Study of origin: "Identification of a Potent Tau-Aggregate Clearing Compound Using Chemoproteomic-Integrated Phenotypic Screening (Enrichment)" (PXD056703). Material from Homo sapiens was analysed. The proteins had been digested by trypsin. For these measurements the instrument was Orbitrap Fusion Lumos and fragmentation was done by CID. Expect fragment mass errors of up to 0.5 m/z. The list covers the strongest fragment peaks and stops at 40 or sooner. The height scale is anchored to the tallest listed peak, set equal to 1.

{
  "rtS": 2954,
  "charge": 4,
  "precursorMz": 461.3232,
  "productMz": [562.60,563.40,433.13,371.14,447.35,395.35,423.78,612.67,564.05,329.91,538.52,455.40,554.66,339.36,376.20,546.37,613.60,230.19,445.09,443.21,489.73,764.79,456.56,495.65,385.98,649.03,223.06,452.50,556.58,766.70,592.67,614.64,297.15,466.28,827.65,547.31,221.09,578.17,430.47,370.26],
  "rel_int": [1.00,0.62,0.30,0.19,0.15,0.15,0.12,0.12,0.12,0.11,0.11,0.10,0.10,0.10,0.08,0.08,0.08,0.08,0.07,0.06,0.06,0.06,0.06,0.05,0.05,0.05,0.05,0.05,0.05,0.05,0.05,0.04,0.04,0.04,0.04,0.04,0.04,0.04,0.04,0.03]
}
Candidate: [TMT6plex]-AK[TMT6plex]K[TMT6plex]PALVAK[TMT6plex]
P(correct): 0.99
Modifications: a TMT 6/10/11-plex tag on the N-terminus, a TMT 6/10/11-plex tag on K2, a TMT 6/10/11-plex tag on K3 and a TMT 6/10/11-plex tag on K9 | Monoisotopic mass: 1841.2638 Da | Share of listed intensity explained: 22% | Bond coverage: 6 of 8 | Order taken from the database: A1-K2, P4-A5
Annotated peaks: b2++ at 329.91, y1 at 376.20, b5+++ at 395.35, b6+++ at 433.13, y2 at 447.35, y3 at 546.37, y3 13C at 547.31, b6++ at 649.03, y6 at 827.65